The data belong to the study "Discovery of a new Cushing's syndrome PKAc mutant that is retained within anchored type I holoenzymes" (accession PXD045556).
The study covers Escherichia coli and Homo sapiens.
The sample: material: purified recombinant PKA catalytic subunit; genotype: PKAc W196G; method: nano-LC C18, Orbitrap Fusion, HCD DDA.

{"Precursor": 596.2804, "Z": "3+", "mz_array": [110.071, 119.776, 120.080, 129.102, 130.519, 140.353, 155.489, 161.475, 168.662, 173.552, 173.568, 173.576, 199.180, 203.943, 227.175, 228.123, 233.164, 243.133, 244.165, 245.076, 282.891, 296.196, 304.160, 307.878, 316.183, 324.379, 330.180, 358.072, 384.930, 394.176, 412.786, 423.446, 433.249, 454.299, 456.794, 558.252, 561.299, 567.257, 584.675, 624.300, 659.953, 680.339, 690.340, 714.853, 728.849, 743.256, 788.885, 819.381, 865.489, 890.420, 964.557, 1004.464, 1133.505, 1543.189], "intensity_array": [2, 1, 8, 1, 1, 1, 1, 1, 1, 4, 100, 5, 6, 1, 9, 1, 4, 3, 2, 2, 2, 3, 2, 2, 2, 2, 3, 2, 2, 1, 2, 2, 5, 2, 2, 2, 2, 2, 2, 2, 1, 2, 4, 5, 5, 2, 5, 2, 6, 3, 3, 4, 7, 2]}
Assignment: IFS(ph)LLENAEEEKER
Estimated probability: 0.99
Modified residues: phosphorylation on S3
Calculated monoisotopic mass: 1785.8186 Da
Explained intensity: 20%
Bonds covered: 8 of 13
Neutral mass: 1785.819 Da
Fragment assignments: imm F (120.080); a2 (233.164); y2 (304.160); b3-H3PO4 (330.180); y9-H2O++ (558.252); y4 (561.299); y9++ (567.257); y11++ (680.339); y5 (690.340); y12-H3PO4++ (714.853); y6 (819.381); y7 (890.420); y8 (1004.464); y9 (1133.505)